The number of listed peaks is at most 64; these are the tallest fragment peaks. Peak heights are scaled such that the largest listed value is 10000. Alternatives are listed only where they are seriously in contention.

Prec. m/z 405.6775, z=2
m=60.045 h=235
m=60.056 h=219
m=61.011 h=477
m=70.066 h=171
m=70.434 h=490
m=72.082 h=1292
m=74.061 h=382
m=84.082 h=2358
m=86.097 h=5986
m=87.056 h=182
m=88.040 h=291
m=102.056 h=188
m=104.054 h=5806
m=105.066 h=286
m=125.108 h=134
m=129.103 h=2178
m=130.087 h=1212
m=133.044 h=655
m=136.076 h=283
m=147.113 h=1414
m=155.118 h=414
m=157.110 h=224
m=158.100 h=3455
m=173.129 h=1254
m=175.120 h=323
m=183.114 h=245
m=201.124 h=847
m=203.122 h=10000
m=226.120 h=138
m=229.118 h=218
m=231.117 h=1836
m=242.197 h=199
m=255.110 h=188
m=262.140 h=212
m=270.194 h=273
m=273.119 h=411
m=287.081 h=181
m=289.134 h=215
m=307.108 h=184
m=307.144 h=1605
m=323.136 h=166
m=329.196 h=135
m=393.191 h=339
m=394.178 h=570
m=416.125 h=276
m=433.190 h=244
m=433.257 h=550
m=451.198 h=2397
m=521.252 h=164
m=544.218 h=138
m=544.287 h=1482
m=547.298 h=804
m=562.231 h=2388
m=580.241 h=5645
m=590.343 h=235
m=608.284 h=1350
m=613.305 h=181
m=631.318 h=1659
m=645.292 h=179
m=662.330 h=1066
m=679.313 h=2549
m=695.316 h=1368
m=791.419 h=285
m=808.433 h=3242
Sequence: MVEGSC(cam)K
Estimated confidence: confident, 99%
Modifications: carbamidomethylation on C6
Calculated monoisotopic mass: 809.3412 Da
Precursor error: -0.9 ppm
Explained intensity: 59%
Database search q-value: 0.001
Order taken from the database: none
Assigned peaks:
60.045	S immonium
72.082	V immonium
84.082	K-NH3 immonium
102.056	E immonium
104.054	M immonium
129.103	y1-H2O
130.087	y1-NH3
133.044	C(cam) immonium
147.113	y1
201.124	internal-VE-CO
203.122	a2
229.118	internal-VE
231.117	b2
289.134	y2-H2O
307.144	y2
394.178	y3
433.190	y4-H2O
451.198	y4
562.231	y5-H2O
580.241	y5
679.313	y6

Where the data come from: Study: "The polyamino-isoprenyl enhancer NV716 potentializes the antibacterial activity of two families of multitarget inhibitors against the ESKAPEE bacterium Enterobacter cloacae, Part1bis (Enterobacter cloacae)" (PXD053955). The sample was obtained from Enterobacter cloacae. Conditions of this sample: strain: ATCC 23355; material: cell lysate; extract: streptavidin enrichment of click-labelled proteins. Proteins were proteolysed with trypsin. Recorded on Q Exactive Plus. Charge deconvolution was applied to those fragments whose charge was readable.